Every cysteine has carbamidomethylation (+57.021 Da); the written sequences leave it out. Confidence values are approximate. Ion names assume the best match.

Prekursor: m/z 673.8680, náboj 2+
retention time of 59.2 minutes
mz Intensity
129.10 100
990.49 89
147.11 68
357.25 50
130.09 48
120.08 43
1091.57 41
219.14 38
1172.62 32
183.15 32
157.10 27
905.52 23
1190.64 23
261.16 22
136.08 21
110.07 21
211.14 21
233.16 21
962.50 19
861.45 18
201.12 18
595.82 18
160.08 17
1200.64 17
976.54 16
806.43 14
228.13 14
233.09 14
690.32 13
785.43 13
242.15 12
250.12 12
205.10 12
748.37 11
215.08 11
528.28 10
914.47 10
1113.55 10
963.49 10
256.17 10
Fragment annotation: none made
Peptide call: none found
Measured neutral mass: 1345.721 Da

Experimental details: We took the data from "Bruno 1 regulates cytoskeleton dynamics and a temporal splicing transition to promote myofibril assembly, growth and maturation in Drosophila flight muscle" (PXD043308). The sample analysed here came from Drosophila melanogaster. Dissected flight muscle (30 flies per sample) processed with iST kit (trypsin); peptides separated on 25 cm C18 nanoLC column, 100 min gradient; Q Exactive HF, data-dependent top-10 acquisition, label-free. Recorded for this sample: material: flight muscle. Protein cleavage by trypsin. Spectra were acquired by HCD fragmentation; the instrument was Q Exactive HF.